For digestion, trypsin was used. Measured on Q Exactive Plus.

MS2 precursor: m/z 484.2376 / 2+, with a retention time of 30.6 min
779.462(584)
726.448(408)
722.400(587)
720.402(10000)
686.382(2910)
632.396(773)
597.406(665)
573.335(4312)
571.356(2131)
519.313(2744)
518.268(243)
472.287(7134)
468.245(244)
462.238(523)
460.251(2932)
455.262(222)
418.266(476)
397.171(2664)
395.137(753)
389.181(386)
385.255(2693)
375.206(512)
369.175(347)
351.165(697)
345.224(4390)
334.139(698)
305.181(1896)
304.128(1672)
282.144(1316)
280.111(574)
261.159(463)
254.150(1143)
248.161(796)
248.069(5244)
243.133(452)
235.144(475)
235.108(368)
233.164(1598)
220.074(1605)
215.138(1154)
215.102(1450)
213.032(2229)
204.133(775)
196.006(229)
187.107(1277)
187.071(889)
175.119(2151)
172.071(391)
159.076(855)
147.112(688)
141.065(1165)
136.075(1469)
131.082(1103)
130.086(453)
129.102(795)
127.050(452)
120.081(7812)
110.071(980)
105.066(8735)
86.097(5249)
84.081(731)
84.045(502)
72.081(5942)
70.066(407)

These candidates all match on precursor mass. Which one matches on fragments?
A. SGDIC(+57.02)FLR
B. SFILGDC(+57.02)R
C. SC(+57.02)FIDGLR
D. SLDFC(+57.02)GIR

C = SC(+57.02)FIDGLR. Ion types: b and y; matched: 1 for A, 2 for B, 7 for C and 2 for D.

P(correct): 0.99
Peak annotations:
m/z 86.097: imm. L/I
m/z 120.081: imm. F
m/z 175.119: y1+
m/z 220.074: a2+
m/z 248.069: b2+
m/z 345.224: y3+
m/z 395.137: b3+
m/z 460.251: y4+
m/z 573.335: y5+
m/z 720.402: y6+
Probably co-isolated: ADFITITGK (2+), giving y1+ 147.112, b2+ 187.071, y2+ 204.133, y3+ 305.181, b3+ 334.139, y4+ 418.266, y5+ 519.313, y6+ 632.396, y7+ 779.462